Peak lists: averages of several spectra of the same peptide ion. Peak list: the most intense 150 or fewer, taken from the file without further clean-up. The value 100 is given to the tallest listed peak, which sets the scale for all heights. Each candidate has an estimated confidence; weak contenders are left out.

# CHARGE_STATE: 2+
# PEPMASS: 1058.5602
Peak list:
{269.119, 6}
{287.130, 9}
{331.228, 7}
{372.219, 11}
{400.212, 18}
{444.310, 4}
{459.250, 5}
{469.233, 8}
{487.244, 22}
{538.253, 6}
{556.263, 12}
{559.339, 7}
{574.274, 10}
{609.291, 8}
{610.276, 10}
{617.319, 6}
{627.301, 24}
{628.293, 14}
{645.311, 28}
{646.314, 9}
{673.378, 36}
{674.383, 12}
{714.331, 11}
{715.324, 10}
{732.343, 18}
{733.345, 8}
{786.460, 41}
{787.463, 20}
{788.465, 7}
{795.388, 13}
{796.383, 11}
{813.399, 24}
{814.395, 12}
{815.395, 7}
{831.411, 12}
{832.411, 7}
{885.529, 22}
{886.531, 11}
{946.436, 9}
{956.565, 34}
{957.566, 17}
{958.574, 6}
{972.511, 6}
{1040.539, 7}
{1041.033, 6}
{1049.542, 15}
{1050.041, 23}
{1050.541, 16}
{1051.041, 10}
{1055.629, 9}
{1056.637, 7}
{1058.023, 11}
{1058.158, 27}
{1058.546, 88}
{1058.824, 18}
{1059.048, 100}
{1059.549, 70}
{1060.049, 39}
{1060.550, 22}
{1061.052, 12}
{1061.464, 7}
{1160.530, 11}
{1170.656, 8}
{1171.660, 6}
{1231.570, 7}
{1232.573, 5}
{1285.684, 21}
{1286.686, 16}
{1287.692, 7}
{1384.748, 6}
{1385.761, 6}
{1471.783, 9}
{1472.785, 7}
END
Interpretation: ATNLSSASVDDVAVINDLLAK - very high
Modified residues: none
Share of listed intensity explained: 87%
Stretches of unproven order: A1-T2, L19-K21
Identified fragments: 269.119 -> b3-H2O, 287.130 -> b3, 331.228 -> y3, 372.219 -> a4, 400.212 -> b4, 444.310 -> y4, 459.250 -> a5, 469.233 -> b5-H2O, 487.244 -> b5, 556.263 -> b6-H2O, 559.339 -> y5, 574.274 -> b6, 617.319 -> a7, 627.301 -> b7-H2O, 628.293 -> b7-NH3, 645.311 -> b7, 646.314 -> b7 13C, 673.378 -> y6, 674.383 -> y6 13C, 714.331 -> b8-H2O, 715.324 -> b8-NH3, 732.343 -> b8, 733.345 -> b8 13C, 786.460 -> y7, 787.463 -> y7 13C, 788.465 -> y7 13C2, 813.399 -> b9-H2O, 814.395 -> b9-H2O 13C, 815.395 -> b9-H2O 13C2, 831.411 -> b9, 832.411 -> b9 13C, 885.529 -> y8, 886.531 -> y8 13C, 946.436 -> b10, 956.565 -> y9, 957.566 -> y9 13C, 958.574 -> y9 13C2, 972.511 -> y19²⁺, 1049.542 -> parent-H2O²⁺, 1050.041 -> parent-NH3²⁺, 1050.541 -> parent-NH3²⁺ 13C, 1051.041 -> parent-NH3²⁺ 13C2, 1055.629 -> y10, 1056.637 -> y10 13C, 1058.546 -> parent²⁺, 1059.048 -> parent²⁺ 13C, 1059.549 -> parent²⁺ 13C2, 1060.049 -> parent²⁺ 13C3, 1061.464 -> b11, 1160.530 -> b12, 1170.656 -> y11, 1171.660 -> y11 13C, 1231.570 -> b13, 1232.573 -> b13 13C, 1285.684 -> y12, 1286.686 -> y12 13C, 1287.692 -> y12 13C2, 1384.748 -> y13, 1385.761 -> y13 13C, 1471.783 -> y14, 1472.785 -> y14 13C

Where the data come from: Sample source (organism): Zea mays. Fragmentation technique: CID.